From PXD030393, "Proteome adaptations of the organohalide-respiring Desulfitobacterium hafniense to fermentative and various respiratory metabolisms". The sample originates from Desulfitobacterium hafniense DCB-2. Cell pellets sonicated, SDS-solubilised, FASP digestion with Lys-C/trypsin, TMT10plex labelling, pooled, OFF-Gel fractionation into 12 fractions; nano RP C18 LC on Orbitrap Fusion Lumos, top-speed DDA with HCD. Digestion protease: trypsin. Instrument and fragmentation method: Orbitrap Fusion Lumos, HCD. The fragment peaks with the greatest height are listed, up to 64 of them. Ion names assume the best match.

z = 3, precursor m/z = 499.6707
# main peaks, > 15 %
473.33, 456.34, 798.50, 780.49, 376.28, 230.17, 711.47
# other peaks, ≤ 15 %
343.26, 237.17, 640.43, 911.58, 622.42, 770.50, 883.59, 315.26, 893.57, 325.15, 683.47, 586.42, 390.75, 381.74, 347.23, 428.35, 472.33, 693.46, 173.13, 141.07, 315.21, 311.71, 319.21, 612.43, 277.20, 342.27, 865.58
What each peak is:
- y(1), 376.28
- y(2), 473.33
- y(2)²⁺, 237.17
- y(3), 586.42
- b(1), 343.26
- b(2), 456.34
- b(4), 640.43
- b(5), 711.47
- b(6), 798.50
- b(7), 911.58
- b(4)-H2O, 622.42
- b(5)-H2O, 693.46
- b(6)-H2O, 780.49
- b(7)-H2O, 893.57
- a(1), 315.26
- a(2), 428.35
- a(4), 612.43
- a(5), 683.47
- a(6), 770.50
- a(7), 883.59
- intact tag, 230.17
Plausible peptides:
1) [+229.1629]-ILPSASLIPK[+229.1629] | 99%
Mods: a TMT 6/10/11-plex tag on the N-terminus and a TMT 6/10/11-plex tag on K10
Calculated mass: 1495.9743 Da
Share of listed intensity explained: 94%
Bonds covered: 8 of 9
Protein: Alanine--tRNA ligase (alaS, Q24UT2)
Residues: 22-31
Precursor neutral mass: 1495.990 Da